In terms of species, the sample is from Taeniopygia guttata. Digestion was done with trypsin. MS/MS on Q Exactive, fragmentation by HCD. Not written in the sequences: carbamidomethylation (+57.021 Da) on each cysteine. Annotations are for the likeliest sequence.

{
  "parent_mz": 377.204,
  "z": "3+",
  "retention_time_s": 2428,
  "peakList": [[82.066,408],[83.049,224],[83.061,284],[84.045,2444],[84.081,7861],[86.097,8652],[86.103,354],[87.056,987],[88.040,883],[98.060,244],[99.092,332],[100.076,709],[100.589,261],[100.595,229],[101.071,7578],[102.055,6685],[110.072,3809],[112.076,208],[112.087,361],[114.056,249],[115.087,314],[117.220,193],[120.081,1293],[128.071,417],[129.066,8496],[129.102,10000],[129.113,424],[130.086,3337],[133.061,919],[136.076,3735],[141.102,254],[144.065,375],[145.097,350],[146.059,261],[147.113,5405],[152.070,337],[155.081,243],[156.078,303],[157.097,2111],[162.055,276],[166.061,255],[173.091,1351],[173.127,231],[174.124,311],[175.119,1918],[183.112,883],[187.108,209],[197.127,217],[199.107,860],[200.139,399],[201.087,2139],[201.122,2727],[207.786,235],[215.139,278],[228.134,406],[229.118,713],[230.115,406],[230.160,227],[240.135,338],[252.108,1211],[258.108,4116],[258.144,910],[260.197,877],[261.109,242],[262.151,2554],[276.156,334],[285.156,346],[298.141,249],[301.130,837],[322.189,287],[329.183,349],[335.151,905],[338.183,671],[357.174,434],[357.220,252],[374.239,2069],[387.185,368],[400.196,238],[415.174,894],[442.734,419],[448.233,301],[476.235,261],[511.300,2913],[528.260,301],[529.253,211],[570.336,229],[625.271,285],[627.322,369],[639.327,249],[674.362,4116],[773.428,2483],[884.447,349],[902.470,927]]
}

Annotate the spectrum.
[(147.113, "y1"), (260.197, "y2"), (374.239, "y3"), (511.300, "y4"), (674.362, "y5"), (773.428, "y6"), (902.470, "y7"), (157.097, "b2"), (228.134, "b3"), (357.174, "b4"), (130.086, "y1-NH3"), (442.734, "y7-H2O^2"), (129.102, "a2"), (200.139, "a3"), (329.183, "a4"), (101.071, "int GA-CO"), (129.066, "int GA"), (173.091, "int AE-CO"), (201.087, "int AE"), (201.122, "int EV-CO"), (229.118, "int EV"), (252.108, "int HN"), (258.108, "int GAE"), (301.130, "int YH"), (400.196, "int VYH"), (415.174, "int YHN"), (528.260, "int YHNL"), (84.045, "imm(E-H2O)"), (84.081, "imm(K-NH3)"), (86.097, "imm(L/I)"), (87.056, "imm(N)"), (102.055, "imm(E)"), (110.072, "imm(H)"), (136.076, "imm(Y)")]

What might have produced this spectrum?
VGAEVYHNLK (prob. 99%)

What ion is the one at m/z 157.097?
The signal at m/z 157.097 corresponds to b2, namely the first 2 residues (VG), charge 1+.

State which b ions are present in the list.
b2, b3 and b4.